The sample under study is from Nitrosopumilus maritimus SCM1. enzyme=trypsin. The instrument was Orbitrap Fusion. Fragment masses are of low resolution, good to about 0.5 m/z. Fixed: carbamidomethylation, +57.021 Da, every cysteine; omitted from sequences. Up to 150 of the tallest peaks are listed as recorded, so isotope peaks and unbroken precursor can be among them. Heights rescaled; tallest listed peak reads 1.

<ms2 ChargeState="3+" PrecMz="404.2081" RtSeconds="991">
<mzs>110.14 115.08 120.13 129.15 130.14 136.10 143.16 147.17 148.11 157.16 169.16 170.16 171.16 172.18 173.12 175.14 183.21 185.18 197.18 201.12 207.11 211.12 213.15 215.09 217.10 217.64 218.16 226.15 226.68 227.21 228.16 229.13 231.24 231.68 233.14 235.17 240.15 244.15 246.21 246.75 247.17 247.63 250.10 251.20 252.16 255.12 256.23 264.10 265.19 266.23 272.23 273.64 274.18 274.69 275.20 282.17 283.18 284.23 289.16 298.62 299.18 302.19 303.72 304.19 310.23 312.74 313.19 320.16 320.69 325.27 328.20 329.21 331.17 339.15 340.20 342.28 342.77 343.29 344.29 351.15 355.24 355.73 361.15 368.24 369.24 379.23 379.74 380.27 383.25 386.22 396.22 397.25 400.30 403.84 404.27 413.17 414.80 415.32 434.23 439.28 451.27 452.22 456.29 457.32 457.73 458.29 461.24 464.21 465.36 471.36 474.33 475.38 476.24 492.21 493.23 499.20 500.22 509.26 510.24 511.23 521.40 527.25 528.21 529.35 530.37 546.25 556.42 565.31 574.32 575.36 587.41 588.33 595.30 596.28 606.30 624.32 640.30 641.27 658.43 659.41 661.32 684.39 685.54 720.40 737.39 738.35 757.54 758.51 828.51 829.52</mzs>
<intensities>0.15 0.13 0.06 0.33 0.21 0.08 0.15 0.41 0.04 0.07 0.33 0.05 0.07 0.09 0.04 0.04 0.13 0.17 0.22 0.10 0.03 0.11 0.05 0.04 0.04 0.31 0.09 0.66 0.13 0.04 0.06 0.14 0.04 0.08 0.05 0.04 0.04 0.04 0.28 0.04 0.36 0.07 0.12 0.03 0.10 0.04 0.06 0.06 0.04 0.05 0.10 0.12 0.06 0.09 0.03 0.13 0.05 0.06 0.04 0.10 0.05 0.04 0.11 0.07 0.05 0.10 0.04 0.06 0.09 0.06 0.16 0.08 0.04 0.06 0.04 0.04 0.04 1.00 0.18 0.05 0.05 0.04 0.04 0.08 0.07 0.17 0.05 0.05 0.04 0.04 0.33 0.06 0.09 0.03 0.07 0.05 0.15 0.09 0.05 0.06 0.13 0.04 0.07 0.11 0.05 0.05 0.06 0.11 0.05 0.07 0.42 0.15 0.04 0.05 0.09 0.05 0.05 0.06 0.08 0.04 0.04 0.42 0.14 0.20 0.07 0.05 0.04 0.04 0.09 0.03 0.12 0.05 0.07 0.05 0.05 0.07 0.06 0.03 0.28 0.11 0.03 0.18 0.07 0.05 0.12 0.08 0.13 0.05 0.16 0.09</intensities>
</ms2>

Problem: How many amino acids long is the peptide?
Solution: Its length is 11 residues.

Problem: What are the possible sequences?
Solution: GSHNMPLMPVK (prob. 99%)

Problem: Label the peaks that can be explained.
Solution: 110.14 = imm. H, 129.15 = y1-H2O, 147.17 = y1, 172.18 = y3++, 246.21 = y2, 282.17 = b3, 312.74 = b6++, 343.29 = y3, 368.24 = a4, 396.22 = b4, 397.25 = b4 isotope, 457.32 = y4-NH3, 474.33 = y4, 475.38 = y4 isotope, 527.25 = b5, 528.21 = b5 isotope, 587.41 = y5, 588.33 = y5 isotope, 624.32 = b6, 684.39 = y6, 685.54 = y6 isotope, 737.39 = b7, 738.35 = b7 isotope